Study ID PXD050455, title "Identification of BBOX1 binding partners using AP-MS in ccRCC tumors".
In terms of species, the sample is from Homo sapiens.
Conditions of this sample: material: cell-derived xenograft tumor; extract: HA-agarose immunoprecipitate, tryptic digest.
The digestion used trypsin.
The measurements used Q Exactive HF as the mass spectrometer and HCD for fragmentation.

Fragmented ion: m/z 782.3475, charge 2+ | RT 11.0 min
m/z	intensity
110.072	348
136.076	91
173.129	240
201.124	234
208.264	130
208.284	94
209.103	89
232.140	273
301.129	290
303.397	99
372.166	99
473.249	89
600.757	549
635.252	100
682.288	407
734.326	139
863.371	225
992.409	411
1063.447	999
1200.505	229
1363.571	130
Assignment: TVYHAEEVQC(+57.02)DGR
Confidence in the match: 99%
Mods: carbamidomethylation on C10 | Formula: C64H98N20O24S | Precursor mass error: +1.3 ppm | Cleavages seen: 8 of 12 | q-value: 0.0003 | Protein's organism: Homo sapiens
Annotated peaks:
- y9, 1063.447
- y10^2+, 600.757
- y8, 992.409
- y11^2+, 682.288
- H immonium, 110.072
- internal YH, 301.129
- y2, 232.140
- a2, 173.129
- b2, 201.124
- y10, 1200.505
- y7, 863.371
- y6, 734.326
- y11, 1363.571
- y5, 635.252
- internal YHA, 372.166
- Y immonium, 136.076
- internal HA, 209.103